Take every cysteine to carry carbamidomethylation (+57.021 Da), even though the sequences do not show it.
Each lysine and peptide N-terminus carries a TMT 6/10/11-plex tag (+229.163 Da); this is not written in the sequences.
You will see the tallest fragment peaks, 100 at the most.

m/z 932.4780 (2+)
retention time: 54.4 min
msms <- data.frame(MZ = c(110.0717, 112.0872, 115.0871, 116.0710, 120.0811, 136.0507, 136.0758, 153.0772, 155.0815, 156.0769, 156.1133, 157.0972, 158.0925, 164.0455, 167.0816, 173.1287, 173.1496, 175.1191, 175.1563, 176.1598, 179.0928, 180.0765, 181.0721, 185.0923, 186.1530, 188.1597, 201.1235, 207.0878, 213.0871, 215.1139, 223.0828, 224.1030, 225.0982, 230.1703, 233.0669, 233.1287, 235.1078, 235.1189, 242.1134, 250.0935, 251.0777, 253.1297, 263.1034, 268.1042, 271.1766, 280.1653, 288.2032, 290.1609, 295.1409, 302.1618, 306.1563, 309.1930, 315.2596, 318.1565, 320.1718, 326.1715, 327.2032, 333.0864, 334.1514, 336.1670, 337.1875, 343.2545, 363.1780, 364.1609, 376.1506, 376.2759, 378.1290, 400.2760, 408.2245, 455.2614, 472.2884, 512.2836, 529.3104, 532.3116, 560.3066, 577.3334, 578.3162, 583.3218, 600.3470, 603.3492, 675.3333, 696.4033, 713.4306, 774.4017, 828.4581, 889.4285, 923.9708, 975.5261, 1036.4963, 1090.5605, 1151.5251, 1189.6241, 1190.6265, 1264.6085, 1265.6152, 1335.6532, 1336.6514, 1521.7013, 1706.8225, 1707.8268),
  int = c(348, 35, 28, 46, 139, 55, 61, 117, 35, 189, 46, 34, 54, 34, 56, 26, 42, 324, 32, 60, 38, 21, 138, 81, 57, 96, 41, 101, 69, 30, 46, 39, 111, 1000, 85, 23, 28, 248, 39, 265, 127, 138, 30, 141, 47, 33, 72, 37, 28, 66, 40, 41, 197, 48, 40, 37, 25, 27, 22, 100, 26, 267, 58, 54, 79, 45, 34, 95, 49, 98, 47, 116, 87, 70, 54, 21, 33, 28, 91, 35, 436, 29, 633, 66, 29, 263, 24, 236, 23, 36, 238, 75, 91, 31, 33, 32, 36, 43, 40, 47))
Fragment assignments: 175.1191 y(1)+ +R; 288.2032 y(2)+ +I; 472.2884 y(4)+ +PS; 529.3104 y(5)+ +G; 600.3470 y(6)+ +A; 713.4306 y(7)+ +I; 828.4581 y(8)+ +D; 975.5261 y(9)+ +F; 1090.5605 y(10)+ +D; 1189.6241 y(11)+ +V; 1521.7013 y(14)+ +GCD; 343.2545 b(1)+ +L; 400.2760 b(2)+ +G; 560.3066 b(3)+ +C; 675.3333 b(4)+ +D; 774.4017 b(5)+ +V; 889.4285 b(6)+ +D; 1036.4963 b(7)+ +F; 1151.5251 b(8)+ +D; 1264.6085 b(9)+ +I; 1335.6532 b(10)+ +A; 158.0925 y(1)-NH3+; 271.1766 y(2)-NH3+; 455.2614 y(4)-NH3+; 512.2836 y(5)-NH3+; 583.3218 y(6)-NH3+; 696.4033 y(7)-NH3+; 315.2596 a(1)+; 532.3116 a(3)+; 923.9708 prec-NH3++; 155.0815 GP internal; 157.0972 PS-CO internal; 167.0816 PS-H2O internal; 173.1287 SI-CO internal; 185.0923 PS internal; 201.1235 SI internal; 224.1030 GPS-H2O internal; 235.1078 DF-CO internal; 242.1134 GPS internal; 263.1034 DF internal; 333.0864 GCD internal; 378.1290 DFD internal; 112.0872 R-NH3 immonium; 120.0811 F immonium; 230.1703 intact tag; 1190.6265 y(11)+ iso1; 1265.6152 b(9)+ iso1; 1336.6514 b(10)+ iso1
Match: LGCDVDFDIAGPSIR (secure)
Monoisotopic mass: 1862.9399 Da; Intensity explained: 60%; Backbone bonds with an ion: 13 of 14; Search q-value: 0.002; Source protein: Non-selective voltage-gated ion channel VDAC1 (Vdac1, Q60932); Protein positions: 138-152; Order not fixed by the main ion series: P12-S13

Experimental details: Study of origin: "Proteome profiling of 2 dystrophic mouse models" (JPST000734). Taxonomy: Mus musculus. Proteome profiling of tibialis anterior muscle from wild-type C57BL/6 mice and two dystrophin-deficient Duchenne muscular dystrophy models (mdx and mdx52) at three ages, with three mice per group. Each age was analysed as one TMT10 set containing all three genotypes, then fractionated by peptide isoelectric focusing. Sample conditions: strain: C57BL/6 background; material: tibialis anterior muscle; health: mixed: healthy and Duchenne muscular dystrophy models; multiplexed genotypes: wild type, mdx, mdx52 (3 mice each); fraction: IEF fraction 11. Digested with trypsin. Spectra were acquired by HCD fragmentation; the instrument was Q Exactive.